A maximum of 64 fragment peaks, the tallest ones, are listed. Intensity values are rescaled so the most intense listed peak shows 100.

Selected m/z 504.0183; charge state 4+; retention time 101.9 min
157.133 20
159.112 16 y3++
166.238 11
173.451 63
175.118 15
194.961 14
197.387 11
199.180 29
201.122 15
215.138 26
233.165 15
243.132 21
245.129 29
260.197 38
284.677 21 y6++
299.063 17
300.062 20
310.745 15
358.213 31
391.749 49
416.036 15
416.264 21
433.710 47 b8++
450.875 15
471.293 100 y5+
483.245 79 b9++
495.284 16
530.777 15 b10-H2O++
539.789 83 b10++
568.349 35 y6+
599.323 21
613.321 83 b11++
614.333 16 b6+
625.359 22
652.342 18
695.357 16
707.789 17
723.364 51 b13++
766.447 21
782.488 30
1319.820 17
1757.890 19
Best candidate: SRGEALDHVLFYGPPGLGK (very high)
Modified residues: none
Formula: C92H141N25O26
Theoretical neutral mass: 2012.0480 Da
Mass error: -1.9 ppm
Bond coverage: 8 of 18
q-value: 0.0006
From protein: Holliday junction branch migration complex subunit RuvB (ruvB, C0D7P6)
Protein positions: 48-66
Species: [Clostridium] asparagiforme
Neutral mass: 2012.044 Da

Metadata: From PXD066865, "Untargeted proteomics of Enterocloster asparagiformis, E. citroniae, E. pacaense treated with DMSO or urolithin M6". Sample details: material: cell lysate; treatment: vehicle (DMSO); time: 4 h. Enzymatic digestion was performed using trypsin. Data were collected on Orbitrap Fusion.